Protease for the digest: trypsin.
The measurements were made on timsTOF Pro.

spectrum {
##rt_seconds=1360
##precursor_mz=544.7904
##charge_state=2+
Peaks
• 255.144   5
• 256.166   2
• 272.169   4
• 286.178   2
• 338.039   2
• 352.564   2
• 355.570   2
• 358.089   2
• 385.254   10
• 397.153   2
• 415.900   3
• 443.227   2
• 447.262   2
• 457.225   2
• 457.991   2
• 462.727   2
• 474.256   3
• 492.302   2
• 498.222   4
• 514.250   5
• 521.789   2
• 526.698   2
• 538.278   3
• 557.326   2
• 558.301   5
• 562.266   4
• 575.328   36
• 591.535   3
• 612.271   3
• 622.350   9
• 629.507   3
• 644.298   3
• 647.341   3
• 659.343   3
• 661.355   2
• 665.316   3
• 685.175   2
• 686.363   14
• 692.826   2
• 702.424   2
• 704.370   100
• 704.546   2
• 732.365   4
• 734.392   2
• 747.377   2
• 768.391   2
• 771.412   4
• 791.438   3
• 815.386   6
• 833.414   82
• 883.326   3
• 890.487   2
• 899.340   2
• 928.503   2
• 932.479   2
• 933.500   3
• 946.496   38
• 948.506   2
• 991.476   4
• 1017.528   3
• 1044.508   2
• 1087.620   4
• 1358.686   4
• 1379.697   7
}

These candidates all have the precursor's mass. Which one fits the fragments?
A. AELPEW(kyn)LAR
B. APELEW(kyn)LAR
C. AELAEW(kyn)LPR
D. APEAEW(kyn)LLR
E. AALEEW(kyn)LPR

Option E. Tally of matched b and y ions: 1 for A, 2 for B, 6 for C, 3 for D and 9 for E.

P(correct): 90%
Fragment matches: {"y2-17": 255.144, "b3": 256.166, "y2": 272.169, "y3": 385.254, "b5": 514.250, "y4-17": 558.301, "y4": 575.328, "y5-18": 686.363, "y5": 704.370, "y6": 833.414, "y7": 946.496, "y8": 1017.528}